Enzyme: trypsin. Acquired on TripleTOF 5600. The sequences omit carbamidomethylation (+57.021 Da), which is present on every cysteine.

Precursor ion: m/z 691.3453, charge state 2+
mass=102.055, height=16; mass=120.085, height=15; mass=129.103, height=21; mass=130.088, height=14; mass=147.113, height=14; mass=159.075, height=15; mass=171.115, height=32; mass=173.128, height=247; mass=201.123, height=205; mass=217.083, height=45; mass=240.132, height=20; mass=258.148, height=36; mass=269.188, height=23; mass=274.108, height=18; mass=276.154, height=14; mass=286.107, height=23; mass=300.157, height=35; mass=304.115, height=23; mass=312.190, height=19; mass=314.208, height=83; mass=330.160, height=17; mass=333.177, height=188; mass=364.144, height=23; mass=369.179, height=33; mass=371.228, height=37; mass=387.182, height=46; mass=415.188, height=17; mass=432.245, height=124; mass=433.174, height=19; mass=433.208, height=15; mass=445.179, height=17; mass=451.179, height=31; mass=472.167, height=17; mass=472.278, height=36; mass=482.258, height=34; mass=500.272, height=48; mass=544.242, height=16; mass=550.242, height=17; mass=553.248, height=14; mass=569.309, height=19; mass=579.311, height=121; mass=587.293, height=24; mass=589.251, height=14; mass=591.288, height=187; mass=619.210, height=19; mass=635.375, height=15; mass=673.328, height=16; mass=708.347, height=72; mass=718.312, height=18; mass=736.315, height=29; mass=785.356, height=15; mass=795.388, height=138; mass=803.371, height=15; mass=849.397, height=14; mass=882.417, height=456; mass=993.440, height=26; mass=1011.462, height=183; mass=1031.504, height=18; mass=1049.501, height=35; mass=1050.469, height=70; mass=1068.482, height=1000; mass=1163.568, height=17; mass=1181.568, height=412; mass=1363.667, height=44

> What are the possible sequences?
SLLGESSEFVGEK 0.99

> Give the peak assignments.
y10 1068.482, y8 882.417, y11 1181.568, a2 173.128, b2 201.123, y3 333.177, y11^2 591.288, y9 1011.462, y7 795.388, y4 432.245, y5 579.311, b3 314.208, y6 708.347, y10-18 1050.469, b5 500.272, int(ES) 217.083, b4 371.228, a5 472.278, y2-18 258.148, int(LGE) 300.157, b5-18 482.258, int(SSEF) 451.179, y9-18 993.440, int(ESS) 304.115, y1-18 129.103, b10-18 1031.504, y11-18 1163.568, imm(E) 102.055, b8 803.371, int(EFVG) 433.208, y2 276.154, y1 147.113, y1-17 130.088